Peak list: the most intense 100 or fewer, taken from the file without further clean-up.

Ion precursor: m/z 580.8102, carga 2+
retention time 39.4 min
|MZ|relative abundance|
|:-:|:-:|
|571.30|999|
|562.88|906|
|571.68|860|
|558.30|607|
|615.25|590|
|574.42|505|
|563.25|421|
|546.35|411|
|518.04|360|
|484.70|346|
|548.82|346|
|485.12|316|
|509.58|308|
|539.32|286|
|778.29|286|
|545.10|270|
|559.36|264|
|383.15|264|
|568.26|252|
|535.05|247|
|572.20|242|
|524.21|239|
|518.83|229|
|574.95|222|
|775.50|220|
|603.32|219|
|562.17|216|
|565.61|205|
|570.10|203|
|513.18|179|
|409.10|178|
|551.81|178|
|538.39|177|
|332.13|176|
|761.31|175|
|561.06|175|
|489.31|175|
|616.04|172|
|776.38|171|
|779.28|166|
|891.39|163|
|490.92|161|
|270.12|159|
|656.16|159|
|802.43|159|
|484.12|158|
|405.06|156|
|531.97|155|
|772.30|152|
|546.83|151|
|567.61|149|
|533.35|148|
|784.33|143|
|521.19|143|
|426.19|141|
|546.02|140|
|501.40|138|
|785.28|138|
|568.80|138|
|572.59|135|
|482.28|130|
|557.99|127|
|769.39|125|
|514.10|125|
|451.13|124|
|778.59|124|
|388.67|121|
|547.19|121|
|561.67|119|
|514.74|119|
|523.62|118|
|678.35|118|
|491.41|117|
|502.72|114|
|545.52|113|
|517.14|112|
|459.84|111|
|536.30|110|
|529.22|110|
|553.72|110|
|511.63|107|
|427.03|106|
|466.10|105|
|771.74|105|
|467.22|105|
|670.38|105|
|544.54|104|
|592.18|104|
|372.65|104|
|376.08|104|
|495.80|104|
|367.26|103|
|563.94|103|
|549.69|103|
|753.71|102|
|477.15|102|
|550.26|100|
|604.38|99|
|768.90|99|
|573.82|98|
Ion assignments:
y6 558.30
y7 +G 615.25
y8 +Y 778.29
y9 +L 891.39
b3 +GVL 270.12
b4 +L 383.15
b5 +Y 546.35
b6 +G 603.32
p-H2O²⁺ 571.68
y6 isotope 559.36
b6 isotope 604.38
Assignment: GVLLYGPPGCGK
Assignment confidence: very high, 99%
Other possibilities: none found
PTMs: none
Error: -0.1 ppm
Matched intensity: 19%
Bonds covered: 4 of 11
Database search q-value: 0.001
Protein's organism: Mus musculus
Measured neutral mass: 1159.606 Da

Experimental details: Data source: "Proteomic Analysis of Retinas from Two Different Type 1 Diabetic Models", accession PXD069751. This one is from Mus musculus. Conditions of this sample: material: retina. Digestion protease: trypsin. MS2 spectra: CID, acquired on Orbitrap Eclipse. Low-resolution MS/MS; allow 0.5 m/z on fragment masses.